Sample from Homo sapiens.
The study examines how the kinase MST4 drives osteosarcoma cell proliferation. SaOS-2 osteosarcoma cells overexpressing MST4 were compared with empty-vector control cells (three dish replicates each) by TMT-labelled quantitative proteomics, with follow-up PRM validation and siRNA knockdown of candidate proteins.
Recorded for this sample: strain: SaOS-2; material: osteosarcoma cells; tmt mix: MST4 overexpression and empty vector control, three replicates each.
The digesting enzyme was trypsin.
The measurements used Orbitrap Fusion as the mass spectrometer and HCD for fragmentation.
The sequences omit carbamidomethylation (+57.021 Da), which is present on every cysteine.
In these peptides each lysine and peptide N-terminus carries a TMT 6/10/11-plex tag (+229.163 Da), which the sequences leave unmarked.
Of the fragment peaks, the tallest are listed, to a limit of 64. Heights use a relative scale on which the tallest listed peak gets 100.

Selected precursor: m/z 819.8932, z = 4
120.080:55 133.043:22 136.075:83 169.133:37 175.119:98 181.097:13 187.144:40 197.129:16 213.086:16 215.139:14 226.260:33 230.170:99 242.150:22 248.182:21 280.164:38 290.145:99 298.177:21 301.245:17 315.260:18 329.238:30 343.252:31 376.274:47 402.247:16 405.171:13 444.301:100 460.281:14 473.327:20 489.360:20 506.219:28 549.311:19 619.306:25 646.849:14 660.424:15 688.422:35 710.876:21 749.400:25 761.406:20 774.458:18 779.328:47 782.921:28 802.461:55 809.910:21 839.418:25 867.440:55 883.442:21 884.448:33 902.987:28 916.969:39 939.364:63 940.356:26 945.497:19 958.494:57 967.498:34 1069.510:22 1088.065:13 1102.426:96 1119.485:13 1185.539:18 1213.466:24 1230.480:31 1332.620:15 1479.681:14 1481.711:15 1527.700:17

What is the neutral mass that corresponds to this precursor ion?
M = (m/z − 1.00728) × 4 = 3275.544 Da.

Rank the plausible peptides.
1) VMYTDRPLSQTDPVTLQYCCLTDDR (confidence 0.99)

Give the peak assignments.
y(1) 175.12, y(2) 290.15, y(3) 405.17, y(4) 506.22, y(5) 619.31, y(6) 779.33, y(7) 939.36, y(8) 1102.43, y(9) 1230.48, b(1) 329.24, b(2) 460.28, b(5) 839.42, b(9)++ 646.85, b(10)++ 710.88, b(11)++ 761.41, b(13)++ 867.44, b(14)++ 916.97, b(15)++ 967.50, b(17)++ 1088.07, y(9)-NH3 1213.47, b(12)-H2O++ 809.91, b(15)-H2O++ 958.49, a(1) 301.25, internal PV-CO 169.13, internal TL-CO 187.14, internal PV 197.13, internal DP 213.09, internal TL 215.14, internal LQ 242.15, internal PLS-H2O 280.16, internal PLS 298.18, immonium C(cam) 133.04, immonium Y 136.08, whole tag 230.17